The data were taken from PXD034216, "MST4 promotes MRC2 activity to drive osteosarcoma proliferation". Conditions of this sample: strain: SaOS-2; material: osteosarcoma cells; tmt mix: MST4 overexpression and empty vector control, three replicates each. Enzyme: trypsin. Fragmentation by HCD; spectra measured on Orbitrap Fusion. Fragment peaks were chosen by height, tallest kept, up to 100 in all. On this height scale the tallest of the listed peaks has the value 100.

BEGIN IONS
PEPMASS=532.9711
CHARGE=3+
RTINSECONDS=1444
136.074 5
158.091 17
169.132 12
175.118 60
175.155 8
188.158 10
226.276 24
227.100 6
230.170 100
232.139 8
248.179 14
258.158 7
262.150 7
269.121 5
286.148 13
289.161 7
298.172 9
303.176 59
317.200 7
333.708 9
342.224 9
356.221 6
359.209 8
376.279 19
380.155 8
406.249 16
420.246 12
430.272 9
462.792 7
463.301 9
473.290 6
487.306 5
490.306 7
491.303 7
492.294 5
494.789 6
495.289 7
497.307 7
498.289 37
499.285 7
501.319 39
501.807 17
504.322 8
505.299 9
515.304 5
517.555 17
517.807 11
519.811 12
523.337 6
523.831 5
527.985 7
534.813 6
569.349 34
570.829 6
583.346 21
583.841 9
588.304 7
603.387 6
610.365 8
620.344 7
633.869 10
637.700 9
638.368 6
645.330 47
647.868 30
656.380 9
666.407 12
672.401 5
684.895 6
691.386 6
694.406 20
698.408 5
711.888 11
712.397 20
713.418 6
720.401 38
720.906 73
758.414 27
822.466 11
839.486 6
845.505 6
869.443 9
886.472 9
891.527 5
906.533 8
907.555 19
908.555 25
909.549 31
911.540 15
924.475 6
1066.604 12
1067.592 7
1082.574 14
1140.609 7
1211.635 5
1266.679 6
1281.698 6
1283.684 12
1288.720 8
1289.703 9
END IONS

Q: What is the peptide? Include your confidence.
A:
1. (tmt)-ERPVQLGGVEQR	99%

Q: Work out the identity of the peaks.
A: y1-NH3 = 158.091; y1 = 175.118; intact tag = 230.170; b2(2+) = 258.158; y2-NH3 = 286.148; b3-NH3(2+) = 298.172; y2 = 303.176; b4(2+) = 356.221; b1 = 359.209; b5(2+) = 420.246; a2 = 487.306; int(PVQLG) = 495.289; b2-H2O = 497.307; b2-NH3 = 498.289; b7(2+) = 505.299; b2 = 515.304; b9(2+) = 583.346; y5 = 588.304; y6 = 645.330; b10(2+) = 647.868; b4-NH3 = 694.406; b11(2+) = 711.888; y7 = 758.414; b5-NH3 = 822.466; b5 = 839.486; y8-NH3 = 869.443; y8 = 886.472; b8 = 1066.604; y10 = 1082.574

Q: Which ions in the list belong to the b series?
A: b1, b2, b4, b5, b7, b8, b9, b10 and b11.

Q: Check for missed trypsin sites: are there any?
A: It has none.